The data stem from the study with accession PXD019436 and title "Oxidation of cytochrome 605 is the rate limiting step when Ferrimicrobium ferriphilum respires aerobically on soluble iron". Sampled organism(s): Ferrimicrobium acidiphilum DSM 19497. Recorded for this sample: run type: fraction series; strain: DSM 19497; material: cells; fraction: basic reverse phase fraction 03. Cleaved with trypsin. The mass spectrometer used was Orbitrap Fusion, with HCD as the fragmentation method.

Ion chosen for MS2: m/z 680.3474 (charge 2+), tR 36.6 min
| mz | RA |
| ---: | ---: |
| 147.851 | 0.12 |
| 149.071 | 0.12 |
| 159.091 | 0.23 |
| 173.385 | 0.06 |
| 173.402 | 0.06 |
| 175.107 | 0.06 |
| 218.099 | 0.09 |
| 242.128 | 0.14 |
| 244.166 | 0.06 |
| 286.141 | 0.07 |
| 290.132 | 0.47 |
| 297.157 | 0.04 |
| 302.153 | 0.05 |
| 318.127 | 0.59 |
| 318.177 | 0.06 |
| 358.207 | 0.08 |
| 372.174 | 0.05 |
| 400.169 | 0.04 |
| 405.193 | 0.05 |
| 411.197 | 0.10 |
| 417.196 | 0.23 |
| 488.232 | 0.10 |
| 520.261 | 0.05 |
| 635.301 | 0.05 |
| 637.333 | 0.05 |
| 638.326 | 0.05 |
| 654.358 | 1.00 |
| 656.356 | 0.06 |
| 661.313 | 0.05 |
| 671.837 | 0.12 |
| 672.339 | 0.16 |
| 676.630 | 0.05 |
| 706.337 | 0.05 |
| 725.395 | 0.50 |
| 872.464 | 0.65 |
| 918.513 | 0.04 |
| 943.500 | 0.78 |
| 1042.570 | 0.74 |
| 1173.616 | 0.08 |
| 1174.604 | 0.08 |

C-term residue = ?
Lysine, written K.

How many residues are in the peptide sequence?
Residues: 12.

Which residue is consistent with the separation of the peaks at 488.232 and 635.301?
The residue matching the gap of 147.069 is phenylalanine (F), residue mass 147.068.

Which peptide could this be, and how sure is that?
WMVAFAPAQNPK, probability 0.99

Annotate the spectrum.
y6 (654.358); y9 (943.500); y10 (1042.570); y8 (872.464); b2 (318.127); y7 (725.395); a2 (290.132); Imm-W (159.091); b3 (417.196); precursor-NH3++ M+1 (672.339); precursor-NH3++ (671.837); internal PAQN (411.197); b4 (488.232); y11 (1173.616); y3 (358.207); y2 (244.166); b5 (635.301); internal MVA (302.153); y6-NH3 (637.333); b6 (706.337); internal PAQ (297.157)

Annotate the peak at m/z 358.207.
The signal at m/z 358.207 corresponds to y3, namely the last 3 residues (NPK), charge 1+.

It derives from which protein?
Penicillin-binding protein A (pbpA, A0A0D8FUB7), residues 440 to 451.

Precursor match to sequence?
Calculated m/z: 680.3475; error: -0.2 ppm.

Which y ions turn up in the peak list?
y2, y3, y6, y7, y8, y9, y10 and y11.